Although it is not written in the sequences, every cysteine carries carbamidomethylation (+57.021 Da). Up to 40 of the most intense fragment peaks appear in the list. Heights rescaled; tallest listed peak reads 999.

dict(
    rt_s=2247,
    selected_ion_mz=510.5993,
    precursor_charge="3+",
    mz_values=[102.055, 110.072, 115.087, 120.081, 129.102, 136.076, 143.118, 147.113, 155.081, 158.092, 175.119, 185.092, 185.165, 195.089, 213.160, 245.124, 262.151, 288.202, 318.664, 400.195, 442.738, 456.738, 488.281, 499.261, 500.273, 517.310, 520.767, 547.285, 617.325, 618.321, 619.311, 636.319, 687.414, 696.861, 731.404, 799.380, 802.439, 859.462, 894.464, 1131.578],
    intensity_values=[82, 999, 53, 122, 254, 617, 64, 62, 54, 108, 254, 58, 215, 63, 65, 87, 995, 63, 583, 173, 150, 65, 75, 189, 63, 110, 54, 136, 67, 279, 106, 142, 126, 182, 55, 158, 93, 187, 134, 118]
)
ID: HGGRIDYIAGLDSR
Match confidence: 0.99
Modifications: none; Error: +0.9 ppm; Protein match: Adenine phosphoribosyltransferase (APRT, P07741); Residues: 54-67
Peak identities:
110.07  Imm-H
136.08  Imm-Y
158.09  y1-NH3
175.12  y1
195.09  b2
245.12  y2-NH3
262.15  y2
318.66  b6++
400.20  b7++
456.74  b8++
520.77  b10++
547.29  y5
618.32  y6
636.32  b6
696.86  y13++
731.40  y7
799.38  b7
894.46  y8

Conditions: Sample species: Homo sapiens. Experimental condition: material: peripheral blood mononuclear cells; treatment: inflammatory stimulation plus dexamethasone; extract: cytoplasmic proteins. Fragmentation type: HCD.